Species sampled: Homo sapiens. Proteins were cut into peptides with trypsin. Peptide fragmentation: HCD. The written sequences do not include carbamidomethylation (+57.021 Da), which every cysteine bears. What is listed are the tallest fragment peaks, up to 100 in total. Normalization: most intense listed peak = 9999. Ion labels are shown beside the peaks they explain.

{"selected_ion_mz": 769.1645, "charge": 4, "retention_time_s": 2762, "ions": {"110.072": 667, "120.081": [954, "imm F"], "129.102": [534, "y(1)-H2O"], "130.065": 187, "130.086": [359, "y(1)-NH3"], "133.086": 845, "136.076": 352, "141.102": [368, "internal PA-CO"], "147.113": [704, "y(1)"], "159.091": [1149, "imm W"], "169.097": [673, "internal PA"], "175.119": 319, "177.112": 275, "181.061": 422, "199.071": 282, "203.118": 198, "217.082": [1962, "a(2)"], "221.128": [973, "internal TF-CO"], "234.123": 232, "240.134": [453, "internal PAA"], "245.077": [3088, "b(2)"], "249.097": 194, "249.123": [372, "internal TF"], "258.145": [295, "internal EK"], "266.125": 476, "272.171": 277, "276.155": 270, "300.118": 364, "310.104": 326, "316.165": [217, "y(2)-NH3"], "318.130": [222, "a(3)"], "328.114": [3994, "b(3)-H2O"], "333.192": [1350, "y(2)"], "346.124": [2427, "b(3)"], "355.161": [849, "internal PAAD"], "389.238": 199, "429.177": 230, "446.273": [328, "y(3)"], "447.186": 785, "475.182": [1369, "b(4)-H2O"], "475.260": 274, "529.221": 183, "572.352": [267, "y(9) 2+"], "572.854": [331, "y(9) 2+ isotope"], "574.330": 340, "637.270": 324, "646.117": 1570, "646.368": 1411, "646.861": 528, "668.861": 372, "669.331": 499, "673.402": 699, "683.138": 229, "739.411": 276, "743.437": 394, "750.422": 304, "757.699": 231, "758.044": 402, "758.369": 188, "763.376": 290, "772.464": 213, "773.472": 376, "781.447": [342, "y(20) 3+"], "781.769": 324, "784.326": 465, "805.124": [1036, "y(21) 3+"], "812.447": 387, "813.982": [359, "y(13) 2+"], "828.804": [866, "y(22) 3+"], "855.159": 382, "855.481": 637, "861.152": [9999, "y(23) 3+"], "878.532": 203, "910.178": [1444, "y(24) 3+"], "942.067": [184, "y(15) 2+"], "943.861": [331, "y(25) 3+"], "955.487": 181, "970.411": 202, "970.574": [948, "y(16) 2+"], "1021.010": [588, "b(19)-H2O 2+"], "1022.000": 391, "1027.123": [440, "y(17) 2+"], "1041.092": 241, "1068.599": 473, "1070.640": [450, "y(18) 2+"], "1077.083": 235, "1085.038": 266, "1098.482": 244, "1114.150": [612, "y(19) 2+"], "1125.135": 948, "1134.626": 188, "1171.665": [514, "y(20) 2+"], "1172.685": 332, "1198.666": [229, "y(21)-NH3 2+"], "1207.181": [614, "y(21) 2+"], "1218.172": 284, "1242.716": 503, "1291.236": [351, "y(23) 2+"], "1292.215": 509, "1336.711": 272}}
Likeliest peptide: DETFPAADSSIGQKLLQEKRLSNVIWK (confident, 99%)
Elemental formula: C137H221N37O43
Monoisotopic mass: 3072.6244 Da
Precursor mass error: +1.5 ppm
Intensity explained: 64%
Cleavages seen: 16 of 26
Protein: Calpain-13 (CAPN13, Q6MZZ7)
Stretches of unproven order: D1-E2, Q13-K14, L15-E18, K19-V24